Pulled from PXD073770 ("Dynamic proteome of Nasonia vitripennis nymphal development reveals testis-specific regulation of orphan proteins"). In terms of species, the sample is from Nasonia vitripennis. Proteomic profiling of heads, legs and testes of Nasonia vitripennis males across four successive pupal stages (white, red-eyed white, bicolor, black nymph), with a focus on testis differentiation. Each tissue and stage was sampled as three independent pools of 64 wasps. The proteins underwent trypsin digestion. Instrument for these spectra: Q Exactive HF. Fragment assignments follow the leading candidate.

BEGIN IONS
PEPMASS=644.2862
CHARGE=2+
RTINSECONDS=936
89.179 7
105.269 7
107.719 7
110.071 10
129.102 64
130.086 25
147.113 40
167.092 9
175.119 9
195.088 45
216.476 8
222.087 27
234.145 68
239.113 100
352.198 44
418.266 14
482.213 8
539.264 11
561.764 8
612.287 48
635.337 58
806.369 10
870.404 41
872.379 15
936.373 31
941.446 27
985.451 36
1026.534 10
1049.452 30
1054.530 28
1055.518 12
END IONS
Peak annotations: 110.071 is H immonium; 129.102 is y1-H2O; 130.086 is y1-NH3; 147.113 is y1; 239.113 is b2; 352.198 is b3; 482.213 is y4; 612.287 is precursor-CH4SO^2; 872.379 is y8-CH4SO; 936.373 is y8; 1049.452 is y9
Peptide call: THLGHEMM(ox)GMK - 0.55; or THLGHEMMGM(ox)K - 0.25; or THLGHEM(ox)MGMK - 0.10
Localization is not certain.
Protein's organism: Nasonia vitripennis
Observed mass: 1286.558 Da